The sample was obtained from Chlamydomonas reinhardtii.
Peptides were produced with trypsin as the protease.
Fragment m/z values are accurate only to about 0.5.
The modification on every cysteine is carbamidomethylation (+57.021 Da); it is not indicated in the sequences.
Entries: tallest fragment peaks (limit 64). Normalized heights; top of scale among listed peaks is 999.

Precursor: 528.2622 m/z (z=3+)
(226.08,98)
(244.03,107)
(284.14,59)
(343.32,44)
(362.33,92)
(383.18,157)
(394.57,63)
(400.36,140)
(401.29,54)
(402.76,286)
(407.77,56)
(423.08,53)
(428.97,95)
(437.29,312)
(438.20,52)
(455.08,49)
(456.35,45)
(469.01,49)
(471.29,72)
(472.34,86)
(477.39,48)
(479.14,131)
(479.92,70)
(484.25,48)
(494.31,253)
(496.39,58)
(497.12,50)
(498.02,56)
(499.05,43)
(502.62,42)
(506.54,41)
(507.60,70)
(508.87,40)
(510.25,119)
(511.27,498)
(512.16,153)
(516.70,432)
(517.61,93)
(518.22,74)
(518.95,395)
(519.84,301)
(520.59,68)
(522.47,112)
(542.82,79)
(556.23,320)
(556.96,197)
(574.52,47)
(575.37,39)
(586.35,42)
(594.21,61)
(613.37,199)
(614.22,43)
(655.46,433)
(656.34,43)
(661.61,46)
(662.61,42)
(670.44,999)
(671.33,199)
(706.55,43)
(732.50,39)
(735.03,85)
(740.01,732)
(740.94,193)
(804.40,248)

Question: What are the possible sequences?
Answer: {"NENNPSGQGRWPVK": "99%"}

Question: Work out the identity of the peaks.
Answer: {"670.44": "y(12)++", "511.27": "y(4)-H2O", "518.95": "b(10)-H2O++", "556.23": "y(10)++", "613.37": "y(11)++", "512.16": "y(4)-H2O M+1", "522.47": "prec-H2O+++", "244.03": "b(2)", "226.08": "b(2)-H2O", "472.34": "b(4)", "735.03": "y(13)++"}

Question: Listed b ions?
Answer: b2 and b4.

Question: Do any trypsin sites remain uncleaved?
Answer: 1; cleavage was missed after R10.